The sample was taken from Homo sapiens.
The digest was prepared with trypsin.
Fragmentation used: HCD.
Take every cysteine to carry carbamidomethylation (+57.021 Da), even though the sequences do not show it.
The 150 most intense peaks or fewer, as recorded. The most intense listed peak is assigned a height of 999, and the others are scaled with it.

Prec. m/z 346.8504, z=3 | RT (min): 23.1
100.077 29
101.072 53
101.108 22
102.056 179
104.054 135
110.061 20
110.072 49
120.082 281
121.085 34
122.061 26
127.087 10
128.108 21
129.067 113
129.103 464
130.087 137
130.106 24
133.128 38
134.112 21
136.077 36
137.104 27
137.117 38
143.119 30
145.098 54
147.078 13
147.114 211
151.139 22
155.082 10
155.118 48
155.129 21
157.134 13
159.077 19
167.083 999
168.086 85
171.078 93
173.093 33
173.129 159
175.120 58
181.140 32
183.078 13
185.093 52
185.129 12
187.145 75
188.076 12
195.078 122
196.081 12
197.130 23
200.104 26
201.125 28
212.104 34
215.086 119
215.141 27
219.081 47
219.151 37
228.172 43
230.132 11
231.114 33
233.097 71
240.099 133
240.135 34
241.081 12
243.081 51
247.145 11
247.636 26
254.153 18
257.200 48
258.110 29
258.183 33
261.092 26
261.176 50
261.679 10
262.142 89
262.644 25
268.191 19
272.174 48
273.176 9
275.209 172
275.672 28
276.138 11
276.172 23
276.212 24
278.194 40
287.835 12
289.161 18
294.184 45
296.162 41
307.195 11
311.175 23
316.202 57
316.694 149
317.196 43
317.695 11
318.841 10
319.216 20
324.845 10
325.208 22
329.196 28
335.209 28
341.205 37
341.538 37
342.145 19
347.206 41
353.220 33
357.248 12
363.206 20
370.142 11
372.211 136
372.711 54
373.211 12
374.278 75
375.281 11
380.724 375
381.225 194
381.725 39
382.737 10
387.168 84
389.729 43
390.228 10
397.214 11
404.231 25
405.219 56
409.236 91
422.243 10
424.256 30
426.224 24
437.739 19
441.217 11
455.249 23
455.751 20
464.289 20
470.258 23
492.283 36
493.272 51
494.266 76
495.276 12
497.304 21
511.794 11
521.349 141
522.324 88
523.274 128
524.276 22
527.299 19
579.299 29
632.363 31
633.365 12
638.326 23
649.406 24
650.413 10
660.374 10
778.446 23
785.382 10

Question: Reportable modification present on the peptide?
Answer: No, none.

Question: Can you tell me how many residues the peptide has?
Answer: Residues: 8.

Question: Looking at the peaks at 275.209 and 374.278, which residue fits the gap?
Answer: The gap is 99.069, which matches valine (V), residue mass 99.068.

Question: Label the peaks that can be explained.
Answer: y1 +K (147.114), y2 +K (275.209), y3 +V (374.278), y4 +F (521.349), y4++ (261.176), y5 +Q (649.406), y5++ (325.208), y6 +E (778.446), y6++ (389.729), y7++ +M (455.249), b2 +EM (261.092), y1-H2O (129.103), y1-NH3 (130.087), y2-H2O (257.200), y2-NH3 (258.183), y3-NH3 (357.248), y5-NH3++ (316.694), y6-H2O++ (380.724), b2-H2O (243.081), a1 (102.056), a2 (233.097), imm. Q (101.072), imm. K (101.108), imm. M (104.054), imm. F (120.082), imm. F 13C (121.085), y1-H2O 13C (130.106), y4++ 13C (261.679), y5-NH3++ 13C (317.196), y5-NH3++ 13C2 (317.695), y3 13C (375.281), y6-H2O++ 13C (381.225), y6-H2O++ 13C2 (381.725), y6++ 13C (390.228), y7++ 13C (455.751), y5 13C (650.413)

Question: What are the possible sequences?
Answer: EMEQFVKK
Confidence: firm

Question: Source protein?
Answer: Testin (TES, Q9UGI8), residues 174 to 181.